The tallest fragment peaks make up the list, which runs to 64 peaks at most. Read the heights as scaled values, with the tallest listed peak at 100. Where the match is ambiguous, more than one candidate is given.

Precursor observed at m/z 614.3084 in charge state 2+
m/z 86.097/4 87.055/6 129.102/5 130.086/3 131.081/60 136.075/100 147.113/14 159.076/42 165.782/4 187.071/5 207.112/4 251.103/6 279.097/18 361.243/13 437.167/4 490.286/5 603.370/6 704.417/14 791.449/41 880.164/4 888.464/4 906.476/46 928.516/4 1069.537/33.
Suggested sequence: SAYDSTIETLK
Estimated probability: 0.99
Modifications: none
Error: -0.7 ppm
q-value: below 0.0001
Protein: ATP-citrate synthase (NEZAVI_LOCUS9410, A0A9P0HD35)
Species: Nezara viridula
Order not fixed by the main ion series: S1-A2, T9-L10
Fragment ions:
* 86.097 = imm. L/I
* 129.102 = y1-H2O
* 130.086 = y1-NH3
* 131.081 = a2
* 136.075 = imm. Y
* 147.113 = y1
* 159.076 = b2
* 251.103 = internal YD-CO
* 279.097 = internal YD
* 361.243 = y3
* 437.167 = b4
* 490.286 = y4
* 603.370 = y5
* 704.417 = y6
* 791.449 = y7
* 888.464 = y8-H2O
* 906.476 = y8
* 1069.537 = y9

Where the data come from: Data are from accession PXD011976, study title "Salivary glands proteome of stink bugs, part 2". Species sampled: Nezara viridula. Sample conditions: material: salivary glands; sex and stage: mature female; extract: soluble protein extract, trypsin digest. Enzymatic digestion was performed using trypsin. Acquisition instrument: Q Exactive Plus.